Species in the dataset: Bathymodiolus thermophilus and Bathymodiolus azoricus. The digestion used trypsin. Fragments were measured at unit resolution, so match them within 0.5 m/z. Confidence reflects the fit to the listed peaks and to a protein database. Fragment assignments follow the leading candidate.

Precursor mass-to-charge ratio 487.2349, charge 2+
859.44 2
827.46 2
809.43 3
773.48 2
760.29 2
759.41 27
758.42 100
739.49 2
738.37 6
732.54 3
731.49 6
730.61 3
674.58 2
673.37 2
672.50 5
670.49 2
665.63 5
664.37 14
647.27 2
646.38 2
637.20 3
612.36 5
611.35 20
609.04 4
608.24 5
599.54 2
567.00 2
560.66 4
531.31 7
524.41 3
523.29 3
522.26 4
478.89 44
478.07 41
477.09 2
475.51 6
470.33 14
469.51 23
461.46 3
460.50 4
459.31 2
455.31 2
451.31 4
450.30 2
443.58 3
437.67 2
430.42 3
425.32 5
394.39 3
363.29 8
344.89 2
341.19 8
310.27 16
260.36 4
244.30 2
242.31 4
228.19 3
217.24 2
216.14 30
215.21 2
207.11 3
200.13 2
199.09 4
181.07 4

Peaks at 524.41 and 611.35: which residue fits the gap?
The match is serine (S): gap 86.94, residue mass 87.03.

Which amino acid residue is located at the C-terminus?
Lysine (K).

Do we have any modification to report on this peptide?
No, there is none to report.

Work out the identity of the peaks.
758.42 y6, 478.07 precursor-H2O 2+, 216.14 b2, 759.41 y6 isotope, 611.35 y5, 310.27 y2, 664.37 b6, 363.29 b3, 531.31 b5-H2O, 425.32 y3, 612.36 y5 isotope, 199.09 b2-NH3, 524.41 y4, 809.43 b7-H2O, 647.27 b6-NH3, 450.30 b4, 646.38 b6-H2O, 827.46 b7

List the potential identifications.
1. SQFSVDYK: confident, 99%

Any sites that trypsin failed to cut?
No.